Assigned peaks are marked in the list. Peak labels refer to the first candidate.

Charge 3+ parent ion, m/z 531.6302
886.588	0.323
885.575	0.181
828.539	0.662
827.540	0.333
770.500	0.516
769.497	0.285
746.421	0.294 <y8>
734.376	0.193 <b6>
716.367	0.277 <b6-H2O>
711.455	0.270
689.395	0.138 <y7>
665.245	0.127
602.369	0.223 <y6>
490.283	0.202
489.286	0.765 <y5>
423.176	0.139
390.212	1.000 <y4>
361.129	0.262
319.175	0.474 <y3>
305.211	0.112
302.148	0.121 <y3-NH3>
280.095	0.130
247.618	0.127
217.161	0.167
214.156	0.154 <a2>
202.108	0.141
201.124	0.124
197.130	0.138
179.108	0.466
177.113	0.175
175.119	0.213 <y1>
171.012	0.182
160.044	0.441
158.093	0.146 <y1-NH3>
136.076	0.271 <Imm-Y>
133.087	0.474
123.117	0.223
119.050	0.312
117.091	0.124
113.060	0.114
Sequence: QLYTLDLGSLVAGSR
Conf.: 99%
Mods: none | Elemental formula: C70H117N19O23 | Share of listed intensity explained: 39% | Bonds covered: 8 of 14 | Source protein: ATP-dependent Clp protease ATP-binding subunit ClpC1 (clpC1, A0R574) | Taxon: Mycolicibacterium smegmatis | Observed mass: 1591.869 Da | Stretches of unproven order: Q1-D6, G13-S14

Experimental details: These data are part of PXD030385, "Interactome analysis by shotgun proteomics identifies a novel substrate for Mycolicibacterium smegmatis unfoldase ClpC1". Biological source: Mycolicibacterium smegmatis MC2 155. Experimental condition: strain: MC2155; treatment: anti-FLAG co-immunoprecipitation. Cleaved with trypsin. Mass spectrometer used: Q Exactive.